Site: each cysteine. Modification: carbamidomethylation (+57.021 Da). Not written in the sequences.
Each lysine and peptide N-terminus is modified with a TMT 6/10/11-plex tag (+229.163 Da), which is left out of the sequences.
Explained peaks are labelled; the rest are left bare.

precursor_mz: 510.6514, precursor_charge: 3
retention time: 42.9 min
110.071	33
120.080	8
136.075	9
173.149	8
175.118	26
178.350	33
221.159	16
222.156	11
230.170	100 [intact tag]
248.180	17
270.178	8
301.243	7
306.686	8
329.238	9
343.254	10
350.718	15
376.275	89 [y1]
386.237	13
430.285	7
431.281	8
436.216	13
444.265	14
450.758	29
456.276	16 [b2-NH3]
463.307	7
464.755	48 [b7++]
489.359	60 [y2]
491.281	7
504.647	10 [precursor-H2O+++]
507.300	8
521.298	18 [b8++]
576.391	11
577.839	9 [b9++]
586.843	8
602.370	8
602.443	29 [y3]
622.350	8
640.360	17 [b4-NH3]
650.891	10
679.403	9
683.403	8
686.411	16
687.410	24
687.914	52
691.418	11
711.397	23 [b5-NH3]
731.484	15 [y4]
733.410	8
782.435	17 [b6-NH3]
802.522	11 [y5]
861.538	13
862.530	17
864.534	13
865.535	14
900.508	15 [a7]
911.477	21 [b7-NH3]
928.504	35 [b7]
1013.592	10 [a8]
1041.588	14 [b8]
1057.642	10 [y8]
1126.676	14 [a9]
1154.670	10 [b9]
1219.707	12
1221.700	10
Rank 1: SRPSAAELLK, 0.99
Modified residues: only the fixed ones; Error: -1.2 ppm; Intensity explained: 51%; Cleavages seen: 6 of 9; Precursor neutral mass: 1528.932 Da; Order not fixed by the main ion series: S1-R2, P3-A5

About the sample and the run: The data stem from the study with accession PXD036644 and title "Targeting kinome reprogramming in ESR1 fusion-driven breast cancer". Species listed for the study: Homo sapiens and Mus musculus. Conditions of this sample: material: patient-derived xenograft tumor; clinical group: ER-positive breast cancer; fraction: 05. The digesting enzyme was trypsin. Instrument used: LTQ Orbitrap. Fragmentation used: HCD.